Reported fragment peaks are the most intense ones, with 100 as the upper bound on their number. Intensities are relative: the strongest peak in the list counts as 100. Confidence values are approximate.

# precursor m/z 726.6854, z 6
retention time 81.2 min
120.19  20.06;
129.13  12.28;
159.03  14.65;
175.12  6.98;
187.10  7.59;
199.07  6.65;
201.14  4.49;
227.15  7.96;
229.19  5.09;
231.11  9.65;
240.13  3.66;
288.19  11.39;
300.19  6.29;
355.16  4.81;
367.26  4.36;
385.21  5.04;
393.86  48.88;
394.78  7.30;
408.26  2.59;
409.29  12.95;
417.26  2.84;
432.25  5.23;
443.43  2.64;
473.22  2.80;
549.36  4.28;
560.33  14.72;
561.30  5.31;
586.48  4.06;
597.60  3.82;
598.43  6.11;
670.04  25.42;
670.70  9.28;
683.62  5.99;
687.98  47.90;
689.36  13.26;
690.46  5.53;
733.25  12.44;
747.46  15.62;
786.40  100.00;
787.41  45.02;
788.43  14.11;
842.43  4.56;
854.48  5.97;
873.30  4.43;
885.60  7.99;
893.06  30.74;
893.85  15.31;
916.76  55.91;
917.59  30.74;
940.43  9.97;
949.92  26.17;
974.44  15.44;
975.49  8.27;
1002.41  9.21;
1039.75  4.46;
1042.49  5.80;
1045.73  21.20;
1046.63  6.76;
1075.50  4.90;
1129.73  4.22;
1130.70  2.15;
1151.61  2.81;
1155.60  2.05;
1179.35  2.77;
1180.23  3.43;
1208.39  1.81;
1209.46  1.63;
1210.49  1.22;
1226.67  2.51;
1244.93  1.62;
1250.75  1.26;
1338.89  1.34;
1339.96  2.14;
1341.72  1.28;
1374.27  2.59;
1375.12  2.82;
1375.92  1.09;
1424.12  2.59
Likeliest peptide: KEKERPEISPPSDFEHTIHVGFDAVTGEFTGMPEQWAR
Estimated probability: 99%
Other candidates: none
Mods: none
Chemical formula: C194H288N52O61S
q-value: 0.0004
From protein: Serine/threonine-protein kinase PAK 2 (PAK2, Q13177)
Position in protein: 67-104
Taxon: Homo sapiens
Measured neutral mass: 4354.069 Da
Labelled peaks: immonium F 120.19 | immonium W 159.03 | y1 175.12 | y2-NH3 229.19 | b2-H2O 240.13 | y6++ 393.86 | y3 432.25 | b9++ 549.36 | y4 560.33 | y4 13C 561.30 | y5 689.36 | y5 13C 690.46 | b13++ 747.46 | y6 786.40 | y6 13C 787.41 | b15++ 885.60 | b23+++ 893.06 | b24+++ 916.76 | y8 974.44 | y8 13C 975.49 | b27+++ 1002.41 | y9 1075.50 | b19++ 1129.73 | b20++ 1179.35 | b24++ 1374.27

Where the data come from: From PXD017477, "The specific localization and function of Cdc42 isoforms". The sample was obtained from Homo sapiens. Peptides were produced with trypsin as the protease. Acquired on Orbitrap Fusion with HCD. Fragment m/z values are accurate only to about 0.5.